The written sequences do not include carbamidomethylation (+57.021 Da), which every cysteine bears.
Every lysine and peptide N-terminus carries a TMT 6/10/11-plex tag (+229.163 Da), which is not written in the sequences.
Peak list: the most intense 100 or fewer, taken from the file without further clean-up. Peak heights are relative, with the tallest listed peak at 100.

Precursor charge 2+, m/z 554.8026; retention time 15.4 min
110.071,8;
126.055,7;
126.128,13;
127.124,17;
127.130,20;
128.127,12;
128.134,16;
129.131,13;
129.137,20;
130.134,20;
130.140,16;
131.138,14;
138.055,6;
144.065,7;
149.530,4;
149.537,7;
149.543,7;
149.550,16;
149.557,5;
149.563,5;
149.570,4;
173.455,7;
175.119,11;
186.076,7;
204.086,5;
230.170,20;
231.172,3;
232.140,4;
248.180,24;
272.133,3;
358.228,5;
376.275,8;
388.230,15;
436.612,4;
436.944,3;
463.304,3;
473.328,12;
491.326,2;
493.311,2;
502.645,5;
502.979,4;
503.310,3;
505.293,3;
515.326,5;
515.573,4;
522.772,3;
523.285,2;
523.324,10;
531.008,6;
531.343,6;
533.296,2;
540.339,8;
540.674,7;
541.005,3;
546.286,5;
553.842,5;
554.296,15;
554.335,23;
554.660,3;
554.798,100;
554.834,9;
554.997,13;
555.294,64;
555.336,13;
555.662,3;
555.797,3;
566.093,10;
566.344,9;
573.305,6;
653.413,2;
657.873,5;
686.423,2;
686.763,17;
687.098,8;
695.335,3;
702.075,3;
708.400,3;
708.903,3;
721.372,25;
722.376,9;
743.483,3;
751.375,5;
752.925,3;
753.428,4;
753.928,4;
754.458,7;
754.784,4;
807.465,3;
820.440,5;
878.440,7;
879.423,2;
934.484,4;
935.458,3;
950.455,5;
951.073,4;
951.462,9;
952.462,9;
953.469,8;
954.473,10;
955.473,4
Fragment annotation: y1 +R = 175.119 | y3 +VN = 388.230 | y6 +FTD = 751.375 | b1 +Q = 358.228 | b2 +F = 505.293 | b4 +TD = 721.372 | b5 +V = 820.440 | b6 +N = 934.484 | y2-17 = 272.133 | precursor-17^2 = 546.286 | precursor^2 = 554.798 | intact tag = 230.170 | reporter = 126.128 | reporter = 127.124 | reporter = 127.130 | reporter = 128.127 | reporter = 128.134 | reporter = 129.131 | reporter = 129.137 | reporter = 130.134 | reporter = 130.140 | reporter = 131.138 | intact tag isotope = 231.172 | b4 isotope = 722.376
Likeliest peptide: QFTDVNR, 85%
Mods: only the fixed ones | Chemical formula: C45[13C]4H78N13[15N]O15 | Calculated monoisotopic mass: 1107.5876 Da | Matched intensity: 41% | Backbone bonds with an ion: 5 of 6 | Species: Homo sapiens

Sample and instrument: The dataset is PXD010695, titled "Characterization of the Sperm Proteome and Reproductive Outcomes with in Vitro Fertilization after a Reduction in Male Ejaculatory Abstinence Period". The sample derives from Homo sapiens. Experimental condition: material: sperm from semen; clinical group: normal. The proteins had been digested by trypsin. Fragmentation was carried out by HCD, with Orbitrap Fusion as the instrument.